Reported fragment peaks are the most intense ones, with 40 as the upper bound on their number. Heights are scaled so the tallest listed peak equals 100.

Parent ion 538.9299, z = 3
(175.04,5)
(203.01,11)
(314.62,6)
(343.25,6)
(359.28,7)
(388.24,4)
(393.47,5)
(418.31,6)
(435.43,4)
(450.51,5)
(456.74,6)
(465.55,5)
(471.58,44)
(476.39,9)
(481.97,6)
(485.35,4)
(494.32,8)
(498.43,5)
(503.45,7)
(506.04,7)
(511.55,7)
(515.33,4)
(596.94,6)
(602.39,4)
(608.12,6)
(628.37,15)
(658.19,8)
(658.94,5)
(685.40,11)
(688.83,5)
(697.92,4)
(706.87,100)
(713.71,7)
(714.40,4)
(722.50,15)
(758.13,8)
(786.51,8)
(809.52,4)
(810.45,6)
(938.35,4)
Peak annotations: 418.31: y4; 628.37: y6 +PL; 685.40: y7 +G; 343.25: y7²⁺; 786.51: y8 +T; 706.87: y13²⁺; 471.58: y13³⁺; 203.01: b2 +SD; 494.32: b9²⁺; 175.04: a2
Peptide call: SDPYH[Carbamidomethyl]ATTGPLSPSK, less likely

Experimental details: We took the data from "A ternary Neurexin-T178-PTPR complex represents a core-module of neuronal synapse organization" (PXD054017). Species listed for the study: Mus musculus and Rattus norvegicus. The sample: material: brain membrane fraction; treatment: affinity purification with anti-NRX1-3; method: Orbitrap Elite, CID top10. Peptides were produced with trypsin as the protease. Fragment tolerance: 0.5 m/z.